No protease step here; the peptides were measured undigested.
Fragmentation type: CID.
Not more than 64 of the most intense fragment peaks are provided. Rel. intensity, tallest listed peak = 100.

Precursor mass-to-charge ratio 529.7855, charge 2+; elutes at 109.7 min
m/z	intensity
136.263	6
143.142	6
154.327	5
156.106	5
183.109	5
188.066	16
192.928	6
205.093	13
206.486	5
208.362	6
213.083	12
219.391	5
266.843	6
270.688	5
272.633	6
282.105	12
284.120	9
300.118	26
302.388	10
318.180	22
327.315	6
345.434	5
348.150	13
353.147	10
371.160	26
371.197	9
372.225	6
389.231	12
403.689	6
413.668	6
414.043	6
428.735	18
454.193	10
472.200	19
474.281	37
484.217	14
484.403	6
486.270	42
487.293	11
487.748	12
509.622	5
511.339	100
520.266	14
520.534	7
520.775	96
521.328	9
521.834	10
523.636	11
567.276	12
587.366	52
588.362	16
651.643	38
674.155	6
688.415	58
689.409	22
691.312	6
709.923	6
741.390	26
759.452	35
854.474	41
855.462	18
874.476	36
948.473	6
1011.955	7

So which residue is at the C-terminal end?
W, tryptophan.

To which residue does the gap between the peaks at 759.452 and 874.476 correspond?
The spacing comes out at 115.024. That corresponds to aspartate (D), residue mass 115.027.

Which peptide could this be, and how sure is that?
SPDATIRIW, secure, 99%

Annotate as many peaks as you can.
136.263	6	none
143.142	6	none
154.327	5	none
156.106	5	none
183.109	5	none
188.066	16	none
192.928	6	none
205.093	13	y1
206.486	5	none
208.362	6	none
213.083	12	none
219.391	5	none
266.843	6	none
270.688	5	none
272.633	6	none
282.105	12	b3-18
284.120	9	none
300.118	26	b3
302.388	10	none
318.180	22	y2
327.315	6	none
345.434	5	none
348.150	13	none
353.147	10	b4-18
371.160	26	b4
371.197	9	b7^2+
372.225	6	none
389.231	12	none
403.689	6	none
413.668	6	none
414.043	6	none
428.735	18	y7-18^2+
454.193	10	b5-18
472.200	19	b5
474.281	37	y3
484.217	14	none
484.403	6	none
486.270	42	y8^2+
487.293	11	none
487.748	12	none
509.622	5	none
511.339	100	none
520.266	14	none
520.534	7	none
520.775	96	p-18^2+
521.328	9	none
521.834	10	none
523.636	11	none
567.276	12	b6-18
587.366	52	y4
588.362	16	none
651.643	38	none
674.155	6	none
688.415	58	y5
689.409	22	none
691.312	6	none
709.923	6	none
741.390	26	b7
759.452	35	y6
854.474	41	b8
855.462	18	none
874.476	36	y7
948.473	6	none
1011.955	7	none

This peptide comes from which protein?
Pre-mRNA-processing factor 19 (PRPF19, Q9UMS4), residues 283 to 291.

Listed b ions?
b3, b4, b5, b7 and b8.

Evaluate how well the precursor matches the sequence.
From the calculated m/z, 529.7851, an error of +0.8 ppm follows.